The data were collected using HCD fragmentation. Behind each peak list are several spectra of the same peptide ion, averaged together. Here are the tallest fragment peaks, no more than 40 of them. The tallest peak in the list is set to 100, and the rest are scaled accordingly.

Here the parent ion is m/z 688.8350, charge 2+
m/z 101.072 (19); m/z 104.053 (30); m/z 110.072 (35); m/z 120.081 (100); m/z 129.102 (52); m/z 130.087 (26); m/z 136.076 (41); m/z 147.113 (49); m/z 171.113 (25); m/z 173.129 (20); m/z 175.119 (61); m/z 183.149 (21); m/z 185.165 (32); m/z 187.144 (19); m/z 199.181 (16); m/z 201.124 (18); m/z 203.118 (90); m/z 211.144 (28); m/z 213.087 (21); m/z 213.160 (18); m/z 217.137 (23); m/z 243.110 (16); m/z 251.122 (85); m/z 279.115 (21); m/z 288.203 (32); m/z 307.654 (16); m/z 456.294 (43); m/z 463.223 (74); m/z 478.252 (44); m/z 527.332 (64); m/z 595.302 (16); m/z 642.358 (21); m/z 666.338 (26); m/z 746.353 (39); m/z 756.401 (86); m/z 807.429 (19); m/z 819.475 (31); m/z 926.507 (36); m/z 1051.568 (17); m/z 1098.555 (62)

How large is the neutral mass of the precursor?
First m/z − 1.00728, then × 2: 1375.655 Da.

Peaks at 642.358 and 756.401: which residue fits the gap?
A gap of 114.043 fits asparagine (N), residue mass 114.043.

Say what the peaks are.
175.119: y1, 288.203: y2, 456.294: y4, 527.332: y5, 642.358: y6, 756.401: y7, 926.507: y9, 1098.555: y11, 279.115: b2, 251.122: a2, 171.113: internal GI, 104.053: Imm-M, 120.081: Imm-F

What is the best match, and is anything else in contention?
1. FMGDGINDAPALR [99%]

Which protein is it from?
Magnesium-transporting ATPase, P-type 1 (mgtA, P0ABB8), residues 638 to 650.

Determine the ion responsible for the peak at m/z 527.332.
The peak at m/z 527.332 is y5: the last 5 residues (APALR), charge 1+.

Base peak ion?
The identity of the m/z 120.081 peak is Imm-F: the immonium ion of phenylalanine.